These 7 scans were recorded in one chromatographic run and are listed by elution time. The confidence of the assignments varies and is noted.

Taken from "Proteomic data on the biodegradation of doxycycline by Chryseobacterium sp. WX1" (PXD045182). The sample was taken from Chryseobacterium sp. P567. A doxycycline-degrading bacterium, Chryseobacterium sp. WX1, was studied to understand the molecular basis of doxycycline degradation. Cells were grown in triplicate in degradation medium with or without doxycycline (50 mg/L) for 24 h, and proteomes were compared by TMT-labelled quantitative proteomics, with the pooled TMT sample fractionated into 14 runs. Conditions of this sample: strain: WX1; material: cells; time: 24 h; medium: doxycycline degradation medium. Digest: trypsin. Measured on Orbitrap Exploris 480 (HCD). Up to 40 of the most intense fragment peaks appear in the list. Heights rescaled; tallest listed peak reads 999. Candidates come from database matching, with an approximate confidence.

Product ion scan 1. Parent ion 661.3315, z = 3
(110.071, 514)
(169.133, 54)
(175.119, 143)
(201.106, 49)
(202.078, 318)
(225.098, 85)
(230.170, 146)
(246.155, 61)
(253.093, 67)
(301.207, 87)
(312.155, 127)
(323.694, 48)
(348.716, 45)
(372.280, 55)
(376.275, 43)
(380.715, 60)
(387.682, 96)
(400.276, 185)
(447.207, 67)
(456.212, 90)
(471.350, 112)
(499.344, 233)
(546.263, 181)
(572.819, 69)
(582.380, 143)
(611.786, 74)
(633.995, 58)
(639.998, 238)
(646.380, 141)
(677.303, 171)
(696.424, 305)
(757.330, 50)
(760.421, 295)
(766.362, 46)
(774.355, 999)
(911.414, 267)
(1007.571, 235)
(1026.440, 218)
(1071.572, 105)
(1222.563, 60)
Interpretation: [TMT6plex]-AVVM[Oxidation]NPVDHPMGGGE[Methyl]GR [60%]
Peak assignments:
(110.071, 514) "Imm-H"
(169.133, 54) "unknown"
(175.119, 143) "y1"
(201.106, 49) "unknown"
(202.078, 318) "unknown"
(225.098, 85) "int(DH-CO)"
(230.170, 146) "intact tag"
(246.155, 61) "unknown"
(253.093, 67) "int(DH)"
(301.207, 87) "b1"
(312.155, 127) "int(PVD)"
(323.694, 48) "unknown"
(348.716, 45) "unknown"
(372.280, 55) "a2"
(376.275, 43) "unknown"
(380.715, 60) "unknown"
(387.682, 96) "y8²⁺"
(400.276, 185) "b2"
(447.207, 67) "y9-H2O²⁺"
(456.212, 90) "y9²⁺"
(471.350, 112) "a3"
(499.344, 233) "b3"
(546.263, 181) "y6"
(572.819, 69) "unknown"
(582.380, 143) "b4-CH4SO"
(611.786, 74) "y12²⁺"
(633.995, 58) "unknown"
(639.998, 238) "parent-CH4SO³⁺"
(646.380, 141) "b4"
(677.303, 171) "y7"
(696.424, 305) "b5-CH4SO"
(757.330, 50) "y8-NH3"
(760.421, 295) "b5"
(766.362, 46) "unknown"
(774.355, 999) "y8"
(911.414, 267) "y9"
(1007.571, 235) "b8-CH4SO"
(1026.440, 218) "y10"
(1071.572, 105) "b8"
(1222.563, 60) "y12"

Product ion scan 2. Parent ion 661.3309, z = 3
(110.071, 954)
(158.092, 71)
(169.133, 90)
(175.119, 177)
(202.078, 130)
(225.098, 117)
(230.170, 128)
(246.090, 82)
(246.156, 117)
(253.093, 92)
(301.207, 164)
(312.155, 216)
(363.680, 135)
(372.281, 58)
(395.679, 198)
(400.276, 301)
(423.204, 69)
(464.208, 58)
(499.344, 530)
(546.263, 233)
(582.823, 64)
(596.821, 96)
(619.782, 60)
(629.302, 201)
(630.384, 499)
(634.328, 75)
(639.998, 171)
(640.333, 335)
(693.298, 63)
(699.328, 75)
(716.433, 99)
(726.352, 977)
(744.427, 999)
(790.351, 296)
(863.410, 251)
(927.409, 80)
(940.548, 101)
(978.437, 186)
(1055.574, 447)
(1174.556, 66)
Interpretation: [TMT6plex]-AVVMNPVDHPM[Oxidation]GGGE[Methyl]GR [65%]
Peak assignments:
(110.071, 954) "Imm-H"
(158.092, 71) "y1-NH3"
(169.133, 90) "unknown"
(175.119, 177) "y1"
(202.078, 130) "unknown"
(225.098, 117) "int(DH-CO)"
(230.170, 128) "intact tag"
(246.090, 82) "int(MN)"
(246.156, 117) "unknown"
(253.093, 92) "int(DH)"
(301.207, 164) "b1"
(312.155, 216) "int(PVD)"
(363.680, 135) "y8-CH4SO²⁺"
(372.281, 58) "a2"
(395.679, 198) "y8²⁺"
(400.276, 301) "b2"
(423.204, 69) "unknown"
(464.208, 58) "y9²⁺"
(499.344, 530) "b3"
(546.263, 233) "y6"
(582.823, 64) "unknown"
(596.821, 96) "b9²⁺"
(619.782, 60) "y12²⁺"
(629.302, 201) "y7-CH4SO"
(630.384, 499) "b4"
(634.328, 75) "unknown"
(639.998, 171) "parent-CH4SO³⁺"
(640.333, 335) "parent-CH4SO³⁺ 13C"
(693.298, 63) "y7"
(699.328, 75) "unknown"
(716.433, 99) "a5"
(726.352, 977) "y8-CH4SO"
(744.427, 999) "b5"
(790.351, 296) "y8"
(863.410, 251) "y9-CH4SO"
(927.409, 80) "y9"
(940.548, 101) "b7"
(978.437, 186) "y10-CH4SO"
(1055.574, 447) "b8"
(1174.556, 66) "y12-CH4SO"

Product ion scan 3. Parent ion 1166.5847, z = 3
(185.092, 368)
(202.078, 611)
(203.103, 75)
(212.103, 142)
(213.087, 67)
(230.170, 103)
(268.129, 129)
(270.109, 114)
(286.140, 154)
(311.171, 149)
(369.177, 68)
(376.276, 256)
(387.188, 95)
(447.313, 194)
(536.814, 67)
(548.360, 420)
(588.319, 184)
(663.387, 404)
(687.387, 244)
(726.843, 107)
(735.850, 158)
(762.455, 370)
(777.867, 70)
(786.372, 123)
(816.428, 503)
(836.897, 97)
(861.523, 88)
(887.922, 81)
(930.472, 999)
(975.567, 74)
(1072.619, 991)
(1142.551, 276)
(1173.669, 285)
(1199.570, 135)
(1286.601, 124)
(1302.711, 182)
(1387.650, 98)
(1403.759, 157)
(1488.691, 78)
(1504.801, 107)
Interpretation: [TMT6plex]-TEQVENPDGSVTTTTTTTTETPNVVDTAK[TMT6plex] as its M+2 isotope [90%]
Calculated monoisotopic mass: 3494.7517 Da
Cleavages seen: 19 of 28
Protein: YtxH domain-containing protein (EU348_19530, A0A411DSD3)
Location: 25-53
Residues the ladder does not order: T1-Q3, P7-D8, V11-T17
Peak assignments:
(185.092, 368) "int(PD-CO)"
(202.078, 611) "unknown"
(203.103, 75) "int(TT)"
(212.103, 142) "int(NP)"
(213.087, 67) "int(PD)"
(230.170, 103) "intact tag"
(268.129, 129) "unknown"
(270.109, 114) "int(PDG)"
(286.140, 154) "unknown"
(311.171, 149) "int(PNV)"
(369.177, 68) "unknown"
(376.276, 256) "y1"
(387.188, 95) "int(VDTA)"
(447.313, 194) "y2"
(536.814, 67) "y8²⁺"
(548.360, 420) "y3"
(588.319, 184) "b3"
(663.387, 404) "y4"
(687.387, 244) "b4"
(726.843, 107) "unknown"
(735.850, 158) "unknown"
(762.455, 370) "y5"
(777.867, 70) "unknown"
(786.372, 123) "unknown"
(816.428, 503) "b5"
(836.897, 97) "unknown"
(861.523, 88) "y6"
(887.922, 81) "unknown"
(930.472, 999) "b6"
(975.567, 74) "y7"
(1072.619, 991) "y8"
(1142.551, 276) "b8"
(1173.669, 285) "y9"
(1199.570, 135) "b9"
(1286.601, 124) "b10"
(1302.711, 182) "y10"
(1387.650, 98) "unknown"
(1403.759, 157) "y11"
(1488.691, 78) "unknown"
(1504.801, 107) "y12"

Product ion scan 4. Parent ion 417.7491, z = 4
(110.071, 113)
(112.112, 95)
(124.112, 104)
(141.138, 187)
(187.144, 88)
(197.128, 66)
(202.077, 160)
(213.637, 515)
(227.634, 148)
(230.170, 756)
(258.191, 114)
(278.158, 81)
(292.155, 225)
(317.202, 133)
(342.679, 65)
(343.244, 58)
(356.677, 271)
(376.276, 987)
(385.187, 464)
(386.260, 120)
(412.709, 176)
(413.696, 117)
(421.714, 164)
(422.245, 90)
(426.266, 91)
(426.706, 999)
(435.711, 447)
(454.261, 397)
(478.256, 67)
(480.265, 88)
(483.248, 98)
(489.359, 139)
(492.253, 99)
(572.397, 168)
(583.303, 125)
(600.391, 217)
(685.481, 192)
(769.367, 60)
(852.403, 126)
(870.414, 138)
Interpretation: [TMT6plex]-SHEEGTLIT[Dehydrated]LK[TMT6plex] [90%]
Calculated monoisotopic mass: 1666.9660 Da
Cleavages seen: 10 of 10
Residues the ladder does not order: none
Peak assignments:
(110.071, 113) "Imm-H"
(112.112, 95) "unknown"
(124.112, 104) "unknown"
(141.138, 187) "unknown"
(187.144, 88) "unknown"
(197.128, 66) "int(IT[Dehydrated])"
(202.077, 160) "unknown"
(213.637, 515) "unknown"
(227.634, 148) "b2²⁺"
(230.170, 756) "intact tag"
(258.191, 114) "unknown"
(278.158, 81) "unknown"
(292.155, 225) "b3²⁺"
(317.202, 133) "b1"
(342.679, 65) "unknown"
(343.244, 58) "y4²⁺"
(356.677, 271) "b4²⁺"
(376.276, 987) "y1"
(385.187, 464) "b5²⁺"
(386.260, 120) "unknown"
(412.709, 176) "unknown"
(413.696, 117) "unknown"
(421.714, 164) "unknown"
(422.245, 90) "unknown"
(426.266, 91) "a2"
(426.706, 999) "b6-H2O²⁺"
(435.711, 447) "b6²⁺"
(454.261, 397) "b2"
(478.256, 67) "unknown"
(480.265, 88) "unknown"
(483.248, 98) "b7-H2O²⁺"
(489.359, 139) "y2"
(492.253, 99) "b7²⁺"
(572.397, 168) "y3"
(583.303, 125) "b3"
(600.391, 217) "unknown"
(685.481, 192) "y4"
(769.367, 60) "b5"
(852.403, 126) "b6-H2O"
(870.414, 138) "b6"

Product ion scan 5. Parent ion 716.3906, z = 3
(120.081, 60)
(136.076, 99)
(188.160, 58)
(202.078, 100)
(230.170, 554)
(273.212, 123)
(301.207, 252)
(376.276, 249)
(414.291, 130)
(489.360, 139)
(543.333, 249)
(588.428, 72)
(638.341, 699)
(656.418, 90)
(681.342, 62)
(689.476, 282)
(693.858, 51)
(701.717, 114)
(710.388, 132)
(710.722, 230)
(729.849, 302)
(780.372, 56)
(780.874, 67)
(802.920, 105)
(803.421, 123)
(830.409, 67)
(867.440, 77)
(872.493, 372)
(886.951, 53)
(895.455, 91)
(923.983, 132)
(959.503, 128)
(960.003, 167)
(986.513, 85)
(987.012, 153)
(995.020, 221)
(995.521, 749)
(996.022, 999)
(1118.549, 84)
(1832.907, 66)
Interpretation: [TMT6plex]-ALEITDSSFQDTVLK[TMT6plex] and a sodium ion in place of a proton (+21.982 Da), position not fixed by the fragments [90%]
Protein: Thioredoxin (trxA, A0A1Z3VXB4)
Location: 2-16
Peak assignments:
(120.081, 60) "Imm-F"
(136.076, 99) "unknown"
(188.160, 58) "unknown"
(202.078, 100) "unknown"
(230.170, 554) "intact tag"
(273.212, 123) "a1"
(301.207, 252) "b1"
(376.276, 249) "y1"
(414.291, 130) "b2"
(489.360, 139) "y2"
(543.333, 249) "b3"
(588.428, 72) "y3"
(638.341, 699) "y9²⁺"
(656.418, 90) "b4"
(681.342, 62) "unknown"
(689.476, 282) "y4"
(693.858, 51) "unknown"
(701.717, 114) "unknown"
(710.388, 132) "parent-H2O³⁺"
(710.722, 230) "parent-NH3³⁺"
(729.849, 302) "unknown"
(780.372, 56) "unknown"
(780.874, 67) "unknown"
(802.920, 105) "y12²⁺"
(803.421, 123) "y12²⁺ 13C"
(830.409, 67) "unknown"
(867.440, 77) "y13²⁺"
(872.493, 372) "b6"
(886.951, 53) "unknown"
(895.455, 91) "unknown"
(923.983, 132) "y14²⁺"
(959.503, 128) "unknown"
(960.003, 167) "unknown"
(986.513, 85) "unknown"
(987.012, 153) "unknown"
(995.020, 221) "unknown"
(995.521, 749) "unknown"
(996.022, 999) "unknown"
(1118.549, 84) "unknown"
(1832.907, 66) "unknown"

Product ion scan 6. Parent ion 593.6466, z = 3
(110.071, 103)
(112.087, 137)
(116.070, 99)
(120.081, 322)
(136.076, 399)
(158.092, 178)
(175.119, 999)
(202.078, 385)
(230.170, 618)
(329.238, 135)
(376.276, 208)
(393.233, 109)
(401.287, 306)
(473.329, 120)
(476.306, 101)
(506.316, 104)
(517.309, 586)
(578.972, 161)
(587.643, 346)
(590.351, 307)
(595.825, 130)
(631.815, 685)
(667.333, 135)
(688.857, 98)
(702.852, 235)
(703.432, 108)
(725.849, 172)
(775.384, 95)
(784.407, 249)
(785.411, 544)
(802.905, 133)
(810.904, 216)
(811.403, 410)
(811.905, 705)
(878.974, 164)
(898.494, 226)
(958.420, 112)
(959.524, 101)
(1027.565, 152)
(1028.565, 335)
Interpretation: [TMT6plex]-VFNLTSAYDAAISR and a sodium ion in place of a proton (+21.982 Da), position not fixed by the fragments [40%]
Peak assignments:
(110.071, 103) "unknown"
(112.087, 137) "Imm-R-NH3"
(116.070, 99) "unknown"
(120.081, 322) "Imm-F"
(136.076, 399) "Imm-Y"
(158.092, 178) "y1-NH3"
(175.119, 999) "y1"
(202.078, 385) "unknown"
(230.170, 618) "intact tag"
(329.238, 135) "b1"
(376.276, 208) "unknown"
(393.233, 109) "unknown"
(401.287, 306) "unknown"
(473.329, 120) "unknown"
(476.306, 101) "b2"
(506.316, 104) "unknown"
(517.309, 586) "y5"
(578.972, 161) "unknown"
(587.643, 346) "parent-H2O³⁺"
(590.351, 307) "b3"
(595.825, 130) "unknown"
(631.815, 685) "unknown"
(667.333, 135) "unknown"
(688.857, 98) "unknown"
(702.852, 235) "unknown"
(703.432, 108) "b4"
(725.849, 172) "y13²⁺"
(775.384, 95) "unknown"
(784.407, 249) "unknown"
(785.411, 544) "unknown"
(802.905, 133) "unknown"
(810.904, 216) "unknown"
(811.403, 410) "unknown"
(811.905, 705) "unknown"
(878.974, 164) "unknown"
(898.494, 226) "unknown"
(958.420, 112) "y9-NH3"
(959.524, 101) "unknown"
(1027.565, 152) "unknown"
(1028.565, 335) "unknown"

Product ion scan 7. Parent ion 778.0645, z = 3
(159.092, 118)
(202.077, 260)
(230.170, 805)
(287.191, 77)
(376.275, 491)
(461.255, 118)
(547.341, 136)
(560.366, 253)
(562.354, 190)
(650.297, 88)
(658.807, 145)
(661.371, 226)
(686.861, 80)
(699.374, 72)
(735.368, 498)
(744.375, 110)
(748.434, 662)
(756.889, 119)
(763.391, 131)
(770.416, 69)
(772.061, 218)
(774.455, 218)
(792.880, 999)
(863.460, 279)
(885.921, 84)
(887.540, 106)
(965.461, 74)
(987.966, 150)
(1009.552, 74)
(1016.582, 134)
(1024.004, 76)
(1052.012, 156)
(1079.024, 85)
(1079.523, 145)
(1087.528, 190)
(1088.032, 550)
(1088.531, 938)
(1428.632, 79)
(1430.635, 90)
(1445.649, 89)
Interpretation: no reliable match